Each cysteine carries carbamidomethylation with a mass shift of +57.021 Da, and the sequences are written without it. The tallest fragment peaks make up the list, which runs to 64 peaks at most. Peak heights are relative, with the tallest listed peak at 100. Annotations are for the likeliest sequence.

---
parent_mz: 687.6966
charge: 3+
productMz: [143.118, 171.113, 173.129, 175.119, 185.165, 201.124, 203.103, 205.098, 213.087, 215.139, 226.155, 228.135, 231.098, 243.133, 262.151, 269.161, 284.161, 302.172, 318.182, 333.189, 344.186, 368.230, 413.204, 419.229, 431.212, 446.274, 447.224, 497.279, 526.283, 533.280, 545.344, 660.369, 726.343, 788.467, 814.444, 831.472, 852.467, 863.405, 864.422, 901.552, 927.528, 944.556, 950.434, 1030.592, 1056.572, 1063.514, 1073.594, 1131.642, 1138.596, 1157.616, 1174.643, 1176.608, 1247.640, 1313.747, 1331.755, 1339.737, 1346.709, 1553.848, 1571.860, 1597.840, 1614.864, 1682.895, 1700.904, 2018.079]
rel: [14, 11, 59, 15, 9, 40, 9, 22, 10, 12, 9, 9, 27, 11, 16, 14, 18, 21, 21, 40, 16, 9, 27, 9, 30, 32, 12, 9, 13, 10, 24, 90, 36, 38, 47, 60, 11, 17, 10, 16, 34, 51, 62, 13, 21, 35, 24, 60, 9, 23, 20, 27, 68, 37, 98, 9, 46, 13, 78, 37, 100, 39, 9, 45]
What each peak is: 1614.864: y15 | 1247.640: y12 | 950.434: y9 | 814.444: b7 | 1346.709: y13 | 1597.840: y15-NH3 | 726.343: y7 | 1063.514: y10 | 1176.608: y11 | 205.098: b2 | 318.182: b3 | 863.405: y8 | 447.224: b4 | 368.230: int(PK[+43.0058]V) | 419.229: a4
Peptide matches:
  FGIEPK[+43.0058]VALLSHSNFGSSK	0.90
Modifications: carbamylation on K6; Chemical formula: C93H145N25O28; Calculated mass: 2060.0691 Da; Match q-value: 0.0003; Observed mass: 2060.068 Da; Stretches of unproven order: F1-G2, P5-K6, S13-K19

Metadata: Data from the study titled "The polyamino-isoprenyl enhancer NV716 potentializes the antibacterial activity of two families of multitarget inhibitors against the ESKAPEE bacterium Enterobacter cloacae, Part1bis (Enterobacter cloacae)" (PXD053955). The sample under study is from Enterobacter cloacae. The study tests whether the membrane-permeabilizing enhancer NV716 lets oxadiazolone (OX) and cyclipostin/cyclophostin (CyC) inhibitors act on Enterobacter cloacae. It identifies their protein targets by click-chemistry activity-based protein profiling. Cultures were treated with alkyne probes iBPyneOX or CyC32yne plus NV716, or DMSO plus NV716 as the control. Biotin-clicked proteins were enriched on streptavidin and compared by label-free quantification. Sample conditions: strain: ATCC 23355; material: cell lysate; extract: streptavidin enrichment of click-labelled proteins. Proteins were digested with trypsin. For these measurements the instrument was Q Exactive Plus. Fragment m/z values are singly charged equivalents where a charge could be assigned, and as recorded otherwise.